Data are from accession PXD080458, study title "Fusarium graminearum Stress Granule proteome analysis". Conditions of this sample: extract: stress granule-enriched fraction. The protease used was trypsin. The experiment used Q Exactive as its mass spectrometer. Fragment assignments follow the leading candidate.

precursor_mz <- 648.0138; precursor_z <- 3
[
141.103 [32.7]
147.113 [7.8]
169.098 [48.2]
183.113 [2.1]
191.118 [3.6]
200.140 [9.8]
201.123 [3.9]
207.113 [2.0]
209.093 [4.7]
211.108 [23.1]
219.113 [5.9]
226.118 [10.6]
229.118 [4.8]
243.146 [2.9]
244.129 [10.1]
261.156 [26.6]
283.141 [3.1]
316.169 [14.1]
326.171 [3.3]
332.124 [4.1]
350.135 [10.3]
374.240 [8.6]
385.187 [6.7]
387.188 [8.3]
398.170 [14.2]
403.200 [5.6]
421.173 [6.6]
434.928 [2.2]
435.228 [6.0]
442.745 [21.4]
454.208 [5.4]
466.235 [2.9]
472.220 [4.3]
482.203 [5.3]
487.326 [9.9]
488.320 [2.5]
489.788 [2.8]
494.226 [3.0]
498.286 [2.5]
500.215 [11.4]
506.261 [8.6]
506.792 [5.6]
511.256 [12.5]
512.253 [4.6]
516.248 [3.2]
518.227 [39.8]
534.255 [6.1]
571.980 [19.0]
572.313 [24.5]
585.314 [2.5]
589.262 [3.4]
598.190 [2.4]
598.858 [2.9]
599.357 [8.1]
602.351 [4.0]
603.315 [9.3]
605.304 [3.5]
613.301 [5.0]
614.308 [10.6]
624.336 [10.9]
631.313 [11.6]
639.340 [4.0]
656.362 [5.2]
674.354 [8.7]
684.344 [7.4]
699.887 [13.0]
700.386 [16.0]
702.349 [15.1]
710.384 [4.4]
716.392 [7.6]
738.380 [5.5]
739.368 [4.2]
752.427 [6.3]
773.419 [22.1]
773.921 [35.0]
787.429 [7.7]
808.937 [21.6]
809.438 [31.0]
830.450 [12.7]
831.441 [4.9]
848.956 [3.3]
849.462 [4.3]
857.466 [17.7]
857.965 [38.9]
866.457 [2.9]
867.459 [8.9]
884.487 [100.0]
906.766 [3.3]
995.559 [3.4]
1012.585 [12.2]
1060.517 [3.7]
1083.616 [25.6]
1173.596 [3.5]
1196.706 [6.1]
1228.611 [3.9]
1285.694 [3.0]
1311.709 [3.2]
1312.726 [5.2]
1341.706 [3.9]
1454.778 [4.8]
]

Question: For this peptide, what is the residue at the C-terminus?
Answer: K = lysine.

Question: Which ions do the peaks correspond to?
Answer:
ion	m/z
y1	147.113
a2	201.123
b2-H2O	211.108
b2	229.118
y2-H2O	243.146
y2-NH3	244.129
y2	261.156
internal PAN	283.141
b3	326.171
internal FSD-H2O	332.124
internal FSD	350.135
y3	374.240
internal SDIA	387.188
internal PAND	398.170
internal PAFS	403.200
internal AFSD	421.173
y8++	442.745
y4	487.326
y9-NH3++	498.286
y9++	506.792
internal PAFSD	518.227
y16+++	571.980
y16+++ M+1	572.313
y5-NH3	585.314
y11++	598.858
y5	602.351
a6	603.315
b12-NH3++	605.304
b6-H2O	613.301
internal PANDLL	624.336
b6	631.313
y12++	656.362
y13++	699.887
y13++ M+1	700.386
y6	716.392
y14++	773.419
y14++ M+1	773.921
y7	787.429
y15++	808.937
y15++ M+1	809.438
y16-NH3++	848.956
y16-NH3++ M+1	849.462
y16++	857.466
y8-NH3	867.459
y8	884.487
y9-NH3	995.559
y9	1012.585
y10	1083.616
y11	1196.706
y12	1311.709

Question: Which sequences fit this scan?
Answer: [+42.0106]-SVPAFSDIAKPANDLLNK
Estimated confidence: 0.99